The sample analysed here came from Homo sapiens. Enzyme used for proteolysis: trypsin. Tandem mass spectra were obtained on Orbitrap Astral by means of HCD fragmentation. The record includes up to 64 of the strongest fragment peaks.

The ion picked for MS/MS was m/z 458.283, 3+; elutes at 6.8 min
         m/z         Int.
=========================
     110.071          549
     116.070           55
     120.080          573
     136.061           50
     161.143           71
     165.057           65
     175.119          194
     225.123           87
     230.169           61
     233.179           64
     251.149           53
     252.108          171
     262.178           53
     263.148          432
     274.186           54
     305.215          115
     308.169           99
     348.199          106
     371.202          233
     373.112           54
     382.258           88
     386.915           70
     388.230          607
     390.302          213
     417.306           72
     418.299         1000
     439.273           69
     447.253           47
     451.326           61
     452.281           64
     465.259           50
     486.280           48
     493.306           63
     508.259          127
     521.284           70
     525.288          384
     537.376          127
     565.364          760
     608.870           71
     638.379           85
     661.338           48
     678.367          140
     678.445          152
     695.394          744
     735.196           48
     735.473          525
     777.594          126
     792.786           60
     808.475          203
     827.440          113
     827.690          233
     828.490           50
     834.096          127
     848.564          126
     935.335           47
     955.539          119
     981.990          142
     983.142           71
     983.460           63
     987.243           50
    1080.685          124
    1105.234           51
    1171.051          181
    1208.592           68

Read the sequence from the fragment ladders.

At charge 3+, a precursor m/z of 458.283 gives a neutral mass of 1371.827 Da.

Take water plus a proton (19.018) as the start and read the y series from the C-terminus:
y1 175.119: +156.101 = R
y2 274.186: +99.067 = V
y3 388.230: +114.044 = N
y4 525.288: +137.058 = H
y5 638.379: +113.091 = L/I
y6 695.394: +57.015 = G
y7 808.475: +113.081 = L/I
y8 955.539: +147.064 = F
Spacing between the final y ion and MH+: 417.30 = L/I with the terminal +304.21

Starting from a proton (1.007), the b series reads from the N-terminus:
b1 418.299: +417.292 = L/I with the terminal +304.21
b2 565.364: +147.065 = F
b3 678.445: +113.081 = L/I
b4 735.473: +57.028 = G
b5 848.564: +113.091 = L/I

Calculated mass 1371.831 Da; matched peptide (tmtpro)-LFLGLHNVR. Note that the steps do not separate L from I.

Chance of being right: 99%
Assigned peaks: 175.119 is y1 | 274.186 is y2 | 388.230 is y3 | 525.288 is y4 | 263.148 is y4++ | 638.379 is y5 | 695.394 is y6 | 348.199 is y6++ | 808.475 is y7 | 955.539 is y8 | 418.299 is b1 | 565.364 is b2 | 678.445 is b3 | 735.473 is b4 | 848.564 is b5 | 493.306 is b6++ | 371.202 is y3-NH3 | 508.259 is y4-NH3 | 678.367 is y6-NH3 | 390.302 is a1 | 537.376 is a2 | 452.281 is parent-H2O+++ | 251.149 is internal LH | 252.108 is internal HN | 308.169 is internal GLH | 110.071 is imm. H | 120.080 is imm. F | 305.215 is cleaved tag